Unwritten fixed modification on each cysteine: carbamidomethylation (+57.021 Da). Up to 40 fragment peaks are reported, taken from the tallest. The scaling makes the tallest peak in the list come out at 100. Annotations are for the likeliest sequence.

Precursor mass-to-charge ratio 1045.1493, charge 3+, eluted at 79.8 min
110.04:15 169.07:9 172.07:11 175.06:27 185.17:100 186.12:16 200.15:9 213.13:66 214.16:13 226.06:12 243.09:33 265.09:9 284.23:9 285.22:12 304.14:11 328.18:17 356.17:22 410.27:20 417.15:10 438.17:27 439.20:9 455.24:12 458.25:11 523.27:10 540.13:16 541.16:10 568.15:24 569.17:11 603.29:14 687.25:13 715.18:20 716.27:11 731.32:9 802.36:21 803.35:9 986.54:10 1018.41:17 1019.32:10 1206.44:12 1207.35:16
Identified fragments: {"y1": 175.06, "y2": 304.14, "y3": 417.15, "y4": 603.29, "y5": 731.32, "y6": 802.36, "y8": 1018.41, "y10": 1206.44, "b2": 213.13, "b3": 284.23, "b5": 455.24, "b6": 568.15, "b5-NH3": 438.17, "a2": 185.17, "imm H": 110.04, "b5-NH3 iso1": 439.20, "b6 iso1": 569.17, "y6 iso1": 803.35, "y8 iso1": 1019.32}
Ranked matches:
1) VLAGNLFGEEDHPQYEQGMSEAQWIER, probability 0.99
Modifications: none; Formula: C137H201N37O46S; Error: +0.4 ppm; Backbone bonds with an ion: 12 of 26; Protein: Putative virion structural protein 23 (SPN3US_0245, G5DEY8); Protein positions: 66-92; Measured neutral mass: 3132.426 Da; Residues whose order the peaks leave open: V1-L2, G4-N5, F7-Q17, G18-M19, S20-E21

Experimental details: The sample was obtained from Salmonella phage SPN3US. Conditions of this sample: material: cells; medium: M9CA medium with glucose. The digesting enzyme was trypsin. Instrument: Orbitrap Fusion Lumos. The fragment scans are low resolution (about ±0.5 m/z).